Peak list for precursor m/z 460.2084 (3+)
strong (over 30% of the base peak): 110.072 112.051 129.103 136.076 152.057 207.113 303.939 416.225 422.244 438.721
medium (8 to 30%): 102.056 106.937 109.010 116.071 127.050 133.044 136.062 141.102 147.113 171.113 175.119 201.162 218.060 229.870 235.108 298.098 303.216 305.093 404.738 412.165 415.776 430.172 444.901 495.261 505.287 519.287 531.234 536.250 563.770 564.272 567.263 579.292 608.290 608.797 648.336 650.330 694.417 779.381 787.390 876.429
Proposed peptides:
1. C[Carbamidomethyl]GSPTPMETDKR (secure)
PTMs: carbamidomethylation on C1
Elemental formula: C54H91N17O21S2
Theoretical neutral mass: 1377.6017 Da
Matched intensity: 17%
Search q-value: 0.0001
Organism: Mus musculus
Ions assigned:
175.119,y1+
303.216,y2+
519.287,y4+
648.336,y5+
779.381,y6+
876.429,y7+
438.721,y7++
218.060,b2+
305.093,b3+
133.044,a1+
102.056,imm E

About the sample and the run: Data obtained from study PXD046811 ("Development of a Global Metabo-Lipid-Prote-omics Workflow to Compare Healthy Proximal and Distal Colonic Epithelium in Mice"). In terms of species, the sample is from Mus musculus. Sample details: genotype: wild type; health: healthy. The proteins underwent trypsin digestion. The instrument in this experiment was Q Exactive HF-X; ions were fragmented by HCD.